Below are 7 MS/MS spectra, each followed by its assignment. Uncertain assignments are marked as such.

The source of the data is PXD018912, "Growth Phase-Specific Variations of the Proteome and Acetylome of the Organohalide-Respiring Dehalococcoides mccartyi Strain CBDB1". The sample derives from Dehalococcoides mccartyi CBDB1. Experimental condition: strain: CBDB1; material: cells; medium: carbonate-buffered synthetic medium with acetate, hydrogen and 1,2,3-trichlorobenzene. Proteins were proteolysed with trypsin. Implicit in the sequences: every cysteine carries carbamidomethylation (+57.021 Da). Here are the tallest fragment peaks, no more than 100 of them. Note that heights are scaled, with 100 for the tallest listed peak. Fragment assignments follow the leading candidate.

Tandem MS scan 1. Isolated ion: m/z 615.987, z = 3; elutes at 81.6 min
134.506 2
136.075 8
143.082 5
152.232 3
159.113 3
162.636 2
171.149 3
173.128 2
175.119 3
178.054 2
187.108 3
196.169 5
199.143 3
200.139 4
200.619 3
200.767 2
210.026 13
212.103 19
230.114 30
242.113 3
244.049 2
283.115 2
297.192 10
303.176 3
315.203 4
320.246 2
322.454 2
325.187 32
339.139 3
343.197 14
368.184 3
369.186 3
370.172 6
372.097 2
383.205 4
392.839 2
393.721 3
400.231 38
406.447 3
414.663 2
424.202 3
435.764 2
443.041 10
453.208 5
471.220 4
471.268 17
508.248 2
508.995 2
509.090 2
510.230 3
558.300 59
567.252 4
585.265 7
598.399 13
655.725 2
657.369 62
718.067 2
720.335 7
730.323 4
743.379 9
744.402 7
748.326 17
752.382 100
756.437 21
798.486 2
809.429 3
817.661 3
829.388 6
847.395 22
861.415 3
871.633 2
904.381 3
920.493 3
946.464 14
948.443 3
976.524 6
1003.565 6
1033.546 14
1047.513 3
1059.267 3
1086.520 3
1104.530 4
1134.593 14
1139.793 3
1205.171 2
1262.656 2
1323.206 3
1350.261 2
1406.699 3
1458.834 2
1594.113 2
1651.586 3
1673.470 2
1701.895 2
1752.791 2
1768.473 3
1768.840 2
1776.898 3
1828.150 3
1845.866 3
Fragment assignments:
ion	m/z
y1 +R	175.119
y3 +GA	303.176
y4 +P	400.231
y4++	200.619
y5 +A	471.268
y6 +S	558.300
y7 +V	657.369
y8 +V	756.437
y10 +GY	976.524
y11 +G	1033.546
y12 +T	1134.593
y14 +GA	1262.656
y16 +GS	1406.699
y17++ +P	752.382
b1 +(carb)-V	143.082
b2 +S	230.114
b3 +L	343.197
y4-NH3	383.205
y17-H2O++	743.379
b2-H2O	212.103
b3-H2O	325.187
a3	315.203
internal VS-CO	159.113
internal VV-CO	171.149
internal VS	187.108
internal VV	199.143
internal PGS	242.113
internal PGSGA	370.172
internal PGSGAT	471.220
Y immonium	136.075
Rank 1: (carb)-VSLPGSGATGGYVVSAPGAR
Estimated confidence: 90%
Bond coverage: 15 of 19; Residues the ladder does not order: G5-S6, G7-A8, G11-Y12, G18-A19

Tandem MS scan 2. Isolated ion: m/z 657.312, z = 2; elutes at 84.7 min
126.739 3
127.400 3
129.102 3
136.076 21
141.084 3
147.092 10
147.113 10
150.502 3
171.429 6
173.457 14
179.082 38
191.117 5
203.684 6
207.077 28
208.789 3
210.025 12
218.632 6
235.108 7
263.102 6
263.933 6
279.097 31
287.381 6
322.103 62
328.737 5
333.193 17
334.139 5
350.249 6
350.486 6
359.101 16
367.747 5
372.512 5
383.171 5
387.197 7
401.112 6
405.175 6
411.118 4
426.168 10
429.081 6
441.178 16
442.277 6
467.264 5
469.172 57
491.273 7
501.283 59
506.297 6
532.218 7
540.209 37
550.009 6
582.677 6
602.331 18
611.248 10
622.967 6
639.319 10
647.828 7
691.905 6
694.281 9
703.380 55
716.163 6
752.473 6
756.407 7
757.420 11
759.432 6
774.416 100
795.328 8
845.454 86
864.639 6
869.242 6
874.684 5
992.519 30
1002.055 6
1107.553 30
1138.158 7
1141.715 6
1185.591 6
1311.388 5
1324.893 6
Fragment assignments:
ion	m/z
y1 +K	147.113
y2 +W	333.193
y4 +PA	501.283
y5 +T	602.331
y6 +T	703.380
y7 +A	774.416
y8 +A	845.454
y9 +F	992.519
y10 +D	1107.553
b1 +(carb)-Y	207.077
b2 +D	322.103
b3 +F	469.172
b4 +A	540.209
b5 +A	611.248
y1-H2O	129.102
y7-H2O	756.407
b6-H2O	694.281
b7-H2O	795.328
a1	179.082
a3	441.178
internal DF-CO	235.108
internal DF	263.102
internal DFA	334.139
internal DFAA	405.175
Y immonium	136.076
Rank 1: (carb)-YDFAATTPAWK
Estimated confidence: 90%
Bond coverage: 9 of 10; Residues the ladder does not order: P8-A9

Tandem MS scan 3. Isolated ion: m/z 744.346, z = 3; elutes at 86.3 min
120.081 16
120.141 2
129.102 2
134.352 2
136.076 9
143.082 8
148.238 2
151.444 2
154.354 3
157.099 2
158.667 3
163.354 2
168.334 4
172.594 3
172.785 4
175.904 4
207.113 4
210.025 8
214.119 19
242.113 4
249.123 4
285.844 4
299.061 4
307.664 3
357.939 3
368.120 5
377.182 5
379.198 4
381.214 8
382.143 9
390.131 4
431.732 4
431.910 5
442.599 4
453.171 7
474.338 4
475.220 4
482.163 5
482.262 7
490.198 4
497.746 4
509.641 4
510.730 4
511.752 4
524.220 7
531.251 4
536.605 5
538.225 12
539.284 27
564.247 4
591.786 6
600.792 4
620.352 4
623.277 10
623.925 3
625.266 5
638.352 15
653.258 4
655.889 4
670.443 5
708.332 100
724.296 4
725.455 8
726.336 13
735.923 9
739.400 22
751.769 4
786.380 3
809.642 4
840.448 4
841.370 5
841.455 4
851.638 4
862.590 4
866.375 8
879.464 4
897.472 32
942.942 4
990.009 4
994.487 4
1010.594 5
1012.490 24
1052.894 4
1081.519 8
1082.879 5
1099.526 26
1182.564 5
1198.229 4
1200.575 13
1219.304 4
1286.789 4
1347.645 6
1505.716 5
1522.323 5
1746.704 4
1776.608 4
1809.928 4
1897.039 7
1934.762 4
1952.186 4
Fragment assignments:
ion	m/z
y3 +SFK	381.214
y4 +T	482.262
y5 +G	539.284
y6 +V	638.352
y7 +T	739.400
y8 +T	840.448
y9 +G	897.472
y10 +D	1012.490
y11 +S	1099.526
y12 +T	1200.575
y12++	600.792
y13 +F	1347.645
y15 +SA	1505.716
b1 +(carb)-V	143.082
b2 +A	214.119
b3 +Y	377.182
b4 +M(ox)	524.220
b5 +T	625.266
y1-H2O	129.102
y9-H2O	879.464
y10-H2O	994.487
y10-H2O++	497.746
y11-H2O	1081.519
y12-H2O	1182.564
y12-H2O++	591.786
b8-H2O	866.375
internal VG	157.099
internal FT	249.123
internal AYM(ox)	382.143
F immonium	120.081
Y immonium	136.076
y8 isotope	841.455
Rank 1: (carb)-VAYM(ox)TTSAFTSDGTTVGTSFK
Estimated confidence: 90%
Bond coverage: 17 of 20; Residues the ladder does not order: S7-A8, S19-K21

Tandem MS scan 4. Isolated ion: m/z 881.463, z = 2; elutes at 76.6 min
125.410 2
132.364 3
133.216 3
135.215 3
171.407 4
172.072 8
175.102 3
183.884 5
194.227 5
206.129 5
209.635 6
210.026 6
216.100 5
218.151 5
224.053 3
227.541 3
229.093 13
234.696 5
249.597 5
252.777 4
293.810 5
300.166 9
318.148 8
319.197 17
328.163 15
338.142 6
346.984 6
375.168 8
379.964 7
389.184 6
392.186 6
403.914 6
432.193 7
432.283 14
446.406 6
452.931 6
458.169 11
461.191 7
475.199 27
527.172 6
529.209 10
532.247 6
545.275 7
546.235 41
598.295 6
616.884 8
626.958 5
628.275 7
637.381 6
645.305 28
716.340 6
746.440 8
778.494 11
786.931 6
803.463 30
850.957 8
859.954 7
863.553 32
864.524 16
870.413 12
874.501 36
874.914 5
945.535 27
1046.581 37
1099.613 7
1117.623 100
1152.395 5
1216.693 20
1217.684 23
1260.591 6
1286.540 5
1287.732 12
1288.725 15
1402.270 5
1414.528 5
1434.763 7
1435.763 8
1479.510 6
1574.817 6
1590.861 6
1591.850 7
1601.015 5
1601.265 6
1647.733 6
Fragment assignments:
ion	m/z
y2 +AK	218.151
y3 +T	319.197
y4 +I	432.283
y7 +NTV	746.440
y8 +G	803.463
y9 +A	874.501
y10 +A	945.535
y11 +T	1046.581
y12 +A	1117.623
y13 +V	1216.693
y14 +A	1287.732
y15 +M(ox)	1434.763
y17 +GV	1590.861
b1 +(carb)-Q	172.072
b2 +G	229.093
b3 +V	328.163
b4 +M(ox)	475.199
b5 +A	546.235
b6 +V	645.305
b7 +A	716.340
y12-H2O	1099.613
y17-H2O++	786.931
b4-NH3	458.169
b5-NH3	529.209
b6-NH3	628.275
b9-H2O	870.413
a3	300.166
internal NT	216.100
internal VM(ox)A	318.148
internal GVM(ox)A	375.168
internal M(ox)AVA	389.184
y14 isotope	1288.725
y15 isotope	1435.763
Rank 1: (carb)-QGVM(ox)AVATAAGNTVITAK
Estimated confidence: 90%
Bond coverage: 14 of 17; Residues the ladder does not order: N12-V14, A17-K18

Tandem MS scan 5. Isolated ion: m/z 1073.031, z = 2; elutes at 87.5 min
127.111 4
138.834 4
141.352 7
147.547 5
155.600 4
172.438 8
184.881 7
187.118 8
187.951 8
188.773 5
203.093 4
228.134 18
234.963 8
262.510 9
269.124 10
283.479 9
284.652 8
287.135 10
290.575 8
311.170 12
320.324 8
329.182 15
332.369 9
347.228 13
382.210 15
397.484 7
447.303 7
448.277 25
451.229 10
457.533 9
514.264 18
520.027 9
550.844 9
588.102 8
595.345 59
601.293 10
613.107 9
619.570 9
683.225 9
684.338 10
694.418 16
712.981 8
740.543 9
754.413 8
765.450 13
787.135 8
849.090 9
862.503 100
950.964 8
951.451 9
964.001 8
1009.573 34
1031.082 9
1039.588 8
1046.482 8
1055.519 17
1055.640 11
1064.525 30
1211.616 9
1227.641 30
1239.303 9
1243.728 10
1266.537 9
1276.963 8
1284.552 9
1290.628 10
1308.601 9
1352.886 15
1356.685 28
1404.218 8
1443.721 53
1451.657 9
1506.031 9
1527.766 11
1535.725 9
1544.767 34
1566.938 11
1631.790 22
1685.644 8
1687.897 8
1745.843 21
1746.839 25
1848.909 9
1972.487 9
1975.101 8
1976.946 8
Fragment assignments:
ion	m/z
y3 +TVK	347.228
y4 +T	448.277
y5 +F	595.345
y6 +V	694.418
y7 +A	765.450
y8 +P	862.503
y9 +F	1009.573
y10 +W(diox)	1227.641
y11 +E	1356.685
y12 +S	1443.721
y13 +T	1544.767
y14 +S	1631.790
y15 +N	1745.843
b2 +IN	228.134
b3 +T	329.182
b5 +AN	514.264
b6 +S	601.293
b13	1451.657
y17-NH3++	950.964
b3-H2O	311.170
b4-H2O	382.210
b7-H2O	684.338
b11-NH3	1266.537
parent-NH3++	1064.525
internal NTA-H2O	269.124
internal NTA	287.135
y15 isotope	1746.839
Rank 1: INTANSTSEW(diox)FPAVFTTVK
Estimated confidence: 90%
Bond coverage: 15 of 18; Residues the ladder does not order: I1-N2, T17-K19

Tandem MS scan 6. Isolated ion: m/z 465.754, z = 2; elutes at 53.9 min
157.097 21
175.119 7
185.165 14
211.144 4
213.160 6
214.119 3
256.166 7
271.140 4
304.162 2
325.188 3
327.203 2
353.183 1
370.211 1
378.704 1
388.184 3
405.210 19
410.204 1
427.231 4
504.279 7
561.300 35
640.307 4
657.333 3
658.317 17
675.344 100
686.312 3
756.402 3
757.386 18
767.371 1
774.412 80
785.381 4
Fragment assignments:
ion	m/z
y1 +R	175.119
y2 +E	304.162
y3 +T	405.210
y4 +V	504.279
y5 +G	561.300
y6 +N	675.344
y7 +V	774.412
b1 +(carb)-I	157.097
b2 +V	256.166
b3 +N	370.211
b4 +G	427.231
y3-NH3	388.184
y6-H2O	657.333
y6-NH3	658.317
y7-NH3	757.386
y7-H2O++	378.704
b3-NH3	353.183
b4-NH3	410.204
internal VN	214.119
internal VNG	271.140
Rank 1: (carb)-IVNGVTER
Estimated confidence: 80%

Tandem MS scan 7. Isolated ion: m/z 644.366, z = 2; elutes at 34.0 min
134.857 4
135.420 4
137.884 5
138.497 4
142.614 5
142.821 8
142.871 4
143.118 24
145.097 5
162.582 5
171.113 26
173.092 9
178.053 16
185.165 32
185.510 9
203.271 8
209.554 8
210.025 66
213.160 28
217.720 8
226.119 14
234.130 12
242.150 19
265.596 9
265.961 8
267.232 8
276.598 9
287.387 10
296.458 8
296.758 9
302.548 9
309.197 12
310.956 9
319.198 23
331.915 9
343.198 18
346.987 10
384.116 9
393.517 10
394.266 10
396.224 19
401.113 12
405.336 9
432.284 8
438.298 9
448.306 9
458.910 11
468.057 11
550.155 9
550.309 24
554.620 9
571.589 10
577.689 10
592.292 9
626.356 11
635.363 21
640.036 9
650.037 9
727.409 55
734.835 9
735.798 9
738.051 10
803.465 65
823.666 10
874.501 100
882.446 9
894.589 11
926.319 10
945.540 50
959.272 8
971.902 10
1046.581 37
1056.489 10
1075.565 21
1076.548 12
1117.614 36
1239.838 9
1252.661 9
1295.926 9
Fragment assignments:
ion	m/z
y3 +TAK	319.198
y4 +I	432.284
y8	803.465
y9 +A	874.501
y10 +A	945.540
y11 +T	1046.581
y12 +A	1117.614
b2 +AV	171.113
b3 +A	242.150
b4 +T	343.198
y12-H2O++	550.309
b5-H2O	396.224
a2	143.118
parent-H2O++	635.363
Rank 1: AVATAAGNTVITAK
Estimated confidence: 99%
Bond coverage: 7 of 13; Residues the ladder does not order: A1-V2, G7-V10, T12-K14